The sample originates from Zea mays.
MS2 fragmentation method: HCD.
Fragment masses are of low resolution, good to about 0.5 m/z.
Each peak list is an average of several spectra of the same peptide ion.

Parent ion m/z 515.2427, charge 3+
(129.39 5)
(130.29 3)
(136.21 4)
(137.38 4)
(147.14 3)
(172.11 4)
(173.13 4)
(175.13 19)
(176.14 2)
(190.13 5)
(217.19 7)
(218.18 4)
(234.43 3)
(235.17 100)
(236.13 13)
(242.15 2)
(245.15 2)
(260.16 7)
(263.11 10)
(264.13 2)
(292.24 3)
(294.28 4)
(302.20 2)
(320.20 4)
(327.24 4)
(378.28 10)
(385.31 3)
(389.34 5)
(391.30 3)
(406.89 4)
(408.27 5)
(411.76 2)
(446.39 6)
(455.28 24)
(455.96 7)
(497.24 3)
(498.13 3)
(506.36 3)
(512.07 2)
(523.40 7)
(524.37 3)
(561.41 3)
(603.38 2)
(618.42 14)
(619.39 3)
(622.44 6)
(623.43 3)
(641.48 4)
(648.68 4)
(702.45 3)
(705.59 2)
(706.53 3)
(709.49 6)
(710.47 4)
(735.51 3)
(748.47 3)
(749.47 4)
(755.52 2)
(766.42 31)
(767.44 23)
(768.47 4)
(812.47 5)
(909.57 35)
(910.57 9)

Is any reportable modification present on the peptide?
The answer is no.

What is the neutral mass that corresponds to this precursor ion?
The neutral mass is 1542.706 Da, from (m/z − 1.00728) × 3.

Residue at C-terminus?
The residue is arginine (R).

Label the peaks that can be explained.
{"235.17": "a2", "909.57": "y9", "455.28": "y9++", "175.13": "y1", "618.42": "y6", "378.28": "y7++", "263.11": "b2", "910.57": "y9 iso1", "812.47": "y8", "406.89": "y8++", "320.20": "b3", "641.48": "y13++", "619.39": "y6 iso1", "561.41": "y5", "292.24": "a3", "391.30": "y3", "755.52": "y7", "245.15": "b2-H2O", "302.20": "b3-H2O"}

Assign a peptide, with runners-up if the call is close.
DFGDSIPGHGGITDR [secure]

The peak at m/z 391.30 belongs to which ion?
m/z 391.30 = y3; the last 3 residues (TDR), charge 1+.

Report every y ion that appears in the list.
y1, y3, y5, y6, y7, y8, y9 and y13.

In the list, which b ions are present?
b2 and b3.